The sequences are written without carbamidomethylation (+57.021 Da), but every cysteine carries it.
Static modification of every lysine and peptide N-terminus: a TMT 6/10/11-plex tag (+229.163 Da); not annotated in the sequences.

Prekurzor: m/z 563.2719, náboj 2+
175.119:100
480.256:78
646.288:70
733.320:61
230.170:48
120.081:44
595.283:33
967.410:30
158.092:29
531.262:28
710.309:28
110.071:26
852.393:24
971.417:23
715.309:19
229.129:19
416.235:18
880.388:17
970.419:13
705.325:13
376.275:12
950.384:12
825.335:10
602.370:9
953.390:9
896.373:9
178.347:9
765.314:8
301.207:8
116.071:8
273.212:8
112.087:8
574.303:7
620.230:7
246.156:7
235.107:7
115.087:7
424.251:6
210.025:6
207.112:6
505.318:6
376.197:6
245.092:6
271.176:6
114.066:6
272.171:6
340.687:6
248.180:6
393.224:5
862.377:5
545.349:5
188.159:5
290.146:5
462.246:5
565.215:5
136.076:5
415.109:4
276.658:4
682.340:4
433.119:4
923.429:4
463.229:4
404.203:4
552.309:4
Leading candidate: ADDDSFAR [high]
Molecular formula: C44[13C]4H73N12[15N]O18 | Explained intensity: 71% | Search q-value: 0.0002 | Stretches of unproven order: none
Peak annotations: 112.09 [immonium R-17], 120.08 [immonium F], 158.09 [y1-17], 175.12 [y1], 207.11 [int SF-28], 229.13 [y2-17], 230.17 [intact tag], 235.11 [int SF], 246.16 [y2], 273.21 [a1], 301.21 [b1], 376.20 [y3-17], 393.22 [y3], 416.24 [b2], 433.12 [int DDDS], 462.25 [y4-18], 463.23 [y4-17], 480.26 [y4], 531.26 [b3], 595.28 [y5], 646.29 [b4], 705.33 [a5], 710.31 [y6], 715.31 [b5-18], 733.32 [b5], 825.34 [y7], 852.39 [a6], 862.38 [b6-18], 880.39 [b6]

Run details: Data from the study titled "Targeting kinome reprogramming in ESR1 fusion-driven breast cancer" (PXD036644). Organisms in this study: Homo sapiens and Mus musculus. Conditions of this sample: material: patient-derived xenograft tumor; clinical group: ER-positive breast cancer; fraction: 04. Proteolysis was carried out with trypsin. MS instrument: LTQ Orbitrap | fragmentation: HCD.